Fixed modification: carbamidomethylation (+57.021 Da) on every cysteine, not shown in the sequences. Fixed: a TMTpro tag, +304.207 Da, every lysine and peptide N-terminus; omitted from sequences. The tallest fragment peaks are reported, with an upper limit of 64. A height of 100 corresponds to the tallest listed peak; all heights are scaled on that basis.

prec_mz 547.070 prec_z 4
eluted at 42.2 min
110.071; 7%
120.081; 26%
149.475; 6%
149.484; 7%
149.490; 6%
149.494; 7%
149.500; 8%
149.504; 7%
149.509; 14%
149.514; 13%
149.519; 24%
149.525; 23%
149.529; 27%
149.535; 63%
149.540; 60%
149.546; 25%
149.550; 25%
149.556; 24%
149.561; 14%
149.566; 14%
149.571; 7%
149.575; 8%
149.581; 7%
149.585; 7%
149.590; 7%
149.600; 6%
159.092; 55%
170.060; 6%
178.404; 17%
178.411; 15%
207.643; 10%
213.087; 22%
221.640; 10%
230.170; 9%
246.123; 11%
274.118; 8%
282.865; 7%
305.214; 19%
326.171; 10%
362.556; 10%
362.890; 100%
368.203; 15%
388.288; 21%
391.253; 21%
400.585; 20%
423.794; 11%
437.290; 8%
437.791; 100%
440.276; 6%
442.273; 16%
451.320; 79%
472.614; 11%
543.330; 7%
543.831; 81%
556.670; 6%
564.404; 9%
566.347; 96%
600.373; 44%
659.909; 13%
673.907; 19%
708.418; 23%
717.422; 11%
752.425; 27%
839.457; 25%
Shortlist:
  HKPDLFSWDK (0.99)
Modified residues: only the fixed ones | Elemental formula: C84[13C]21H160N18[15N]6O25 | Explained intensity: 58% | Bonds covered: 8 of 9 | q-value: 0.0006 | Source protein: Utrophin (UTRN, P46939) | Protein's organism: Homo sapiens | Precursor neutral mass: 2184.251 Da
Peak identities: 451.320 is y1+; 566.347 is y2+; 752.425 is y3+; 839.457 is y4+; 442.273 is b1+; 221.640 is b1++; 437.791 is b2++; 543.831 is b4++; 362.890 is b4+++; 600.373 is b5++; 400.585 is b5+++; 673.907 is b6++; 717.422 is b7++; 368.203 is y3-NH3++; 708.418 is b7-H2O++; 213.087 is int PD; 246.123 is int SW-CO; 274.118 is int SW; 326.171 is int PDL; 110.071 is H immonium; 120.081 is F immonium; 159.092 is W immonium; 305.214 is tag ion

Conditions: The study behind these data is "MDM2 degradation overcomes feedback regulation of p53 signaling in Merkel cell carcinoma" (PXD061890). Sample species: Homo sapiens. The digest was prepared with trypsin. Mass spectrometer: Orbitrap Fusion Lumos. Fragmentation method: HCD.